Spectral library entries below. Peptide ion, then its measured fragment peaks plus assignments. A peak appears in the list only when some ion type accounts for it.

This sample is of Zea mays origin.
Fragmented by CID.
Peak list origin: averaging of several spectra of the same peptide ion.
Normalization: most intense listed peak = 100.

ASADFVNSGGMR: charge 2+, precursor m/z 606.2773
274.103|5.4 "int. SAD"
345.137|19.1 "b4"
346.147|6.2 "y3-NH3"
363.172|4.3 "y3"
420.195|11.9 "y4"
421.163|7.4 "int. SADF"
433.204|4.3 "int. ADFV"
464.205|6.5 "a5"
474.189|6.1 "b5-H2O"
492.199|10.8 "b5"
507.225|21.1 "y5"
508.221|3.8 "y5 isotope"
527.240|5.9 "y10^2+"
563.268|5.7 "a6"
570.745|8.4 "y11^2+"
573.265|4.8 "b6-H2O"
591.265|5.2 "b6"
597.760|6.0 "parent-NH3^2+"
604.242|9.1 "y6-NH3"
621.268|100.0 "y6"
703.312|7.0 "y7-NH3"
705.307|2.8 "b7"
720.334|76.1 "y7"
775.325|2.7 "b8-NH3"
850.384|4.0 "y8-NH3"
867.398|50.0 "y8"
965.410|4.6 "y9-NH3"
982.425|39.3 "y9"
1035.448|3.6 "y10-H2O"
1053.462|11.6 "y10"
1140.494|4.2 "y11"
Probability: 0.99